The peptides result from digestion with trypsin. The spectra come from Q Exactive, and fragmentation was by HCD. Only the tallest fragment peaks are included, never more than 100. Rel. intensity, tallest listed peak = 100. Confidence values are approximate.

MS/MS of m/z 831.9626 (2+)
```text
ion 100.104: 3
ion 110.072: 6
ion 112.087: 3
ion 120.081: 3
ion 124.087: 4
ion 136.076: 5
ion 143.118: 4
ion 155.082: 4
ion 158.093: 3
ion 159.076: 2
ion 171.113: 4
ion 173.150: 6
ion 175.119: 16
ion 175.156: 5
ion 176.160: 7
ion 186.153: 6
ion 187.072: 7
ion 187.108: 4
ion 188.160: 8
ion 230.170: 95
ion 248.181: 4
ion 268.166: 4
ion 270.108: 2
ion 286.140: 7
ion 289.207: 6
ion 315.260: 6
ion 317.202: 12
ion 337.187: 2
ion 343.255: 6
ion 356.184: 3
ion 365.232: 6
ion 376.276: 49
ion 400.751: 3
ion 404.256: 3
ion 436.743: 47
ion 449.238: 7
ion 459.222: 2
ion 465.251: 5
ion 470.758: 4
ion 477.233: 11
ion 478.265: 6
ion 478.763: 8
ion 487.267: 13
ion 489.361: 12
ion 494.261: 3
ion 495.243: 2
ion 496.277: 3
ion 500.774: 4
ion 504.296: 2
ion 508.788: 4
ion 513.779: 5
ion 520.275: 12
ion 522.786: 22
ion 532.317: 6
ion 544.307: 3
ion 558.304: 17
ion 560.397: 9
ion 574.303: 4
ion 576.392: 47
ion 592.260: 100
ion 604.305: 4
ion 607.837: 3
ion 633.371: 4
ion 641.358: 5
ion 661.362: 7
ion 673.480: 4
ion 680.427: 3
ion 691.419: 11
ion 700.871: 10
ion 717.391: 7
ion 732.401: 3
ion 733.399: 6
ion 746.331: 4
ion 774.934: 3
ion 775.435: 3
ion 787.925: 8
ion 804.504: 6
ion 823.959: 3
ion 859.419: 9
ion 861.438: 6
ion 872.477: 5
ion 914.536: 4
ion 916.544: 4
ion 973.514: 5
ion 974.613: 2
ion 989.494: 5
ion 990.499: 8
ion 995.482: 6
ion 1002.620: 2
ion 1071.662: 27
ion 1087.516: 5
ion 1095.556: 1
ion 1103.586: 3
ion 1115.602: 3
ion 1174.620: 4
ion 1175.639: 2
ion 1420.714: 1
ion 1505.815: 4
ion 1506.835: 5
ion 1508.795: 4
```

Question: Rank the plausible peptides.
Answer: [TMT6plex]-SC[Carbamidomethyl]DPGLIDSLK[TMT6plex]
Conf.: confident

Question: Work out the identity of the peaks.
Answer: 376.276 is y1, 489.361 is y2, 576.392 is y3, 691.419 is y4, 804.504 is y5, 974.613 is y7, 1071.662 is y8, 317.202 is b1, 477.233 is b2, 592.260 is b3, 746.331 is b5, 859.419 is b6, 459.222 is b2-H2O, 289.207 is a1, 449.238 is a2, 268.166 is internal-PGL, 270.108 is internal-DPG, 496.277 is internal-PGLID, 230.170 is whole tag
Likely interfering peptide: [TMT6plex]-RGTGGVDTAAVADVYDISNIDR (3+, m/z 832.09): 175.119 is y1, 604.305 is y5, 717.391 is y6, 872.477 is b7, 995.482 is y8, 1115.602 is b10